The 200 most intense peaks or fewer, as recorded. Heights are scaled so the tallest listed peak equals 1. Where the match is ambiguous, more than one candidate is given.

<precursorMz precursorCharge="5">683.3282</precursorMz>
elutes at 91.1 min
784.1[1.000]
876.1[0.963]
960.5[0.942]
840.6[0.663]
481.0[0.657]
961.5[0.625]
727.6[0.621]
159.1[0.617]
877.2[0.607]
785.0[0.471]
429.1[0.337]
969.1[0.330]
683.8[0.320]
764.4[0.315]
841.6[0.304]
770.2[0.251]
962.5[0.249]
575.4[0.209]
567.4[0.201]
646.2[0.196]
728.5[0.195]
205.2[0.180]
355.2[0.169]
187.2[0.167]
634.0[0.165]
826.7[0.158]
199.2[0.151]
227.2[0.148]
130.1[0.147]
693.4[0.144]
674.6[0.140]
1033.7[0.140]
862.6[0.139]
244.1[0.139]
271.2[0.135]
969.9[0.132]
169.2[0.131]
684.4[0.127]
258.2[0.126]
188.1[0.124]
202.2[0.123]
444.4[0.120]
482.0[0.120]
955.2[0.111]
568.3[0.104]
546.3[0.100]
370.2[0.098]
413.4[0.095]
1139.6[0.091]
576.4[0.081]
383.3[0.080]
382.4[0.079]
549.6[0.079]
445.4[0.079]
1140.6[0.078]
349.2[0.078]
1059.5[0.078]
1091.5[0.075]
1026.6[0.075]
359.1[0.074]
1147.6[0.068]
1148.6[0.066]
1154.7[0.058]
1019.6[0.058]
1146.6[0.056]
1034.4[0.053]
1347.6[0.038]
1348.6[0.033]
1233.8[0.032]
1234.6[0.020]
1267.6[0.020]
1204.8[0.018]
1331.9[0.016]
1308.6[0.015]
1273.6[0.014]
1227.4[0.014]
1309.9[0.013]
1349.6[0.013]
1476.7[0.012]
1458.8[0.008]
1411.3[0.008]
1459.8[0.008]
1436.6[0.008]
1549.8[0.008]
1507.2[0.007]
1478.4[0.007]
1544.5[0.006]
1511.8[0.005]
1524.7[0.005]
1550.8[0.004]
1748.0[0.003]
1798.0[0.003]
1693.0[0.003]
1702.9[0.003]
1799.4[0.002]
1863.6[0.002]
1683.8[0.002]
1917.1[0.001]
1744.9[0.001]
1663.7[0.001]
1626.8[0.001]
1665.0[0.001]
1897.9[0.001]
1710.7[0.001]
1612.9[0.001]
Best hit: REEMTDDRAWYLIAWENSSVPVAFSHFR - almost certain, 99%
Mods: none; Formula: C154H222N42O45S; Calculated mass: 3411.6095 Da; Mass error: -1.4 ppm; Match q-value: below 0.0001; Taxon: Homo sapiens; Precursor neutral mass: 3411.605 Da
Fragment matches: 784.1 b12^2+; 876.1 b14^2+; 960.5 y8; 840.6 b13^2+; 481.0 y8^2+; 961.5 y8 isotope; 727.6 b11^2+ or b17^3+; 159.1 immonium W; 969.1 b15^2+; 764.4 y6; 646.2 b10^2+; 693.4 y5; 674.6 y12^2+; 1033.7 b16^2+; 258.2 a2; 546.3 y4 or b4; 1059.5 y9; 1146.6 y10; 1347.6 y12; 1348.6 y12 isotope; 1233.8 y11; 1234.6 y11 isotope

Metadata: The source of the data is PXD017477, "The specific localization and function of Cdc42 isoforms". The sample was prepared from Homo sapiens. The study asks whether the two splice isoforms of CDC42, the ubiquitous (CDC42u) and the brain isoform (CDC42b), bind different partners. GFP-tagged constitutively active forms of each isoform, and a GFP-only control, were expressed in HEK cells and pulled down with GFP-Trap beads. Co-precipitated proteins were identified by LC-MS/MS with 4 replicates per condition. Sample conditions: strain: HEK; material: cell lysate; extract: GFP-Trap immunoprecipitation, on-bead trypsin/LysC digest; time: 2 days after transfection. The digest was prepared with trypsin. Precursors were fragmented using HCD; instrument: Orbitrap Fusion. Fragments were measured at unit resolution, so match them within 0.5 m/z.